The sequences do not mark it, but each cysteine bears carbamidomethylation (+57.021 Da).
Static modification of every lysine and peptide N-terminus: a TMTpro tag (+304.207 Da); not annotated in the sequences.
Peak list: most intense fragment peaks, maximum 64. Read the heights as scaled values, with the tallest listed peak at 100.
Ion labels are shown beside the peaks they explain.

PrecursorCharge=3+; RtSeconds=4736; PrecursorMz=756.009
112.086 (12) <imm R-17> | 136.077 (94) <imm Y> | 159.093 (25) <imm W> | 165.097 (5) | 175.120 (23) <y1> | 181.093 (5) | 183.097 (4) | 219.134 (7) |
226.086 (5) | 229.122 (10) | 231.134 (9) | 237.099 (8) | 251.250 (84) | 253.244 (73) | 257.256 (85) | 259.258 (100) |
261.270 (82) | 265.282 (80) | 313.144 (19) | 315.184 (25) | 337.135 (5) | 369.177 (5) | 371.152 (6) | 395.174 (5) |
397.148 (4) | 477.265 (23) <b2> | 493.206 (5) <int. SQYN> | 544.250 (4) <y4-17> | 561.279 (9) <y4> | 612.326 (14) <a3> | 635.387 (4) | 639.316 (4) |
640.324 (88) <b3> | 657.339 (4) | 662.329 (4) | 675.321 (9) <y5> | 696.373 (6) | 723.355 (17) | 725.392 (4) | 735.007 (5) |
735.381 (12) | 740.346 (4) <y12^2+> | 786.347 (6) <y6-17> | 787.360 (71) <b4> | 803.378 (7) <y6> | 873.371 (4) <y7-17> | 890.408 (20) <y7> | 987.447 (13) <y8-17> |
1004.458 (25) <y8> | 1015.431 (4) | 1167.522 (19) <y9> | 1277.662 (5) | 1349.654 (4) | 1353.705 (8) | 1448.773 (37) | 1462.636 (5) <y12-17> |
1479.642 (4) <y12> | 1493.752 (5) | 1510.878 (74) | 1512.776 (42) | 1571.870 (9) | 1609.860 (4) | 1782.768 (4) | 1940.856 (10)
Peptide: DGYM(ox)PSQYNSQNWEAR - 99%
Modified residues: oxidation on M4
Bonds covered: 10 of 15
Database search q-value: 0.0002
Taxon: Cricetulus griseus
Order not fixed by the main ion series: D1-G2, P5-Q7, W13-A15

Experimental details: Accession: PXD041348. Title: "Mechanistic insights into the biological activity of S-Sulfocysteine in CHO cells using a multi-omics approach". The sample material stems from Cricetulus griseus. Recorded for this sample: run type: fraction series; strain: CHO-K1 GS; material: cells; extract: tryptic peptides, high pH reversed-phase fraction; fraction: fraction 2. Protein cleavage by trypsin. The data come from timsTOF Pro.